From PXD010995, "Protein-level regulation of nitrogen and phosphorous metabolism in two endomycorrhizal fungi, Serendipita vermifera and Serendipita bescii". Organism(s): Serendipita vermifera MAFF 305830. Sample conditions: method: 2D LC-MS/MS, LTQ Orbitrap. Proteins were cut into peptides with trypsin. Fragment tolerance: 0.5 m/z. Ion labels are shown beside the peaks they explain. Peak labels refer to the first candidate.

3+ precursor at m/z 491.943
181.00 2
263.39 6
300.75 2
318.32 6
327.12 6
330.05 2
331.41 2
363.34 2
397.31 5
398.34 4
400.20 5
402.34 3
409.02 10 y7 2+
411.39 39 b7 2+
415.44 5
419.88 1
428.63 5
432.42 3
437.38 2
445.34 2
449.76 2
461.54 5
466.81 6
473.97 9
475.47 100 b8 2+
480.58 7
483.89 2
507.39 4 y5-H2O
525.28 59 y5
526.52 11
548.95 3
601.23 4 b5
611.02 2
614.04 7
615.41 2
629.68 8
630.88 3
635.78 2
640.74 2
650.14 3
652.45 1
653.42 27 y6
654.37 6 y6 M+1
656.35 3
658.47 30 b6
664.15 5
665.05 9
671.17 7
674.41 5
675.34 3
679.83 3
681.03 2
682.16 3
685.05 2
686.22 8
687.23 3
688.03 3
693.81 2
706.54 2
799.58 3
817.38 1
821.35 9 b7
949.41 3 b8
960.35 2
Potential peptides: {"KFPDIGYQPPALK": "secure, 99%"}
PTMs: none | Formula: C71H108N16O18 | Intensity explained: 59% | Source protein: glucan endo-1,3-beta-D-glucosidase (M408DRAFT_328467, A0A0C2XM67) | Protein positions: 38-50 | Stretches of unproven order: K1-I5, P9-K13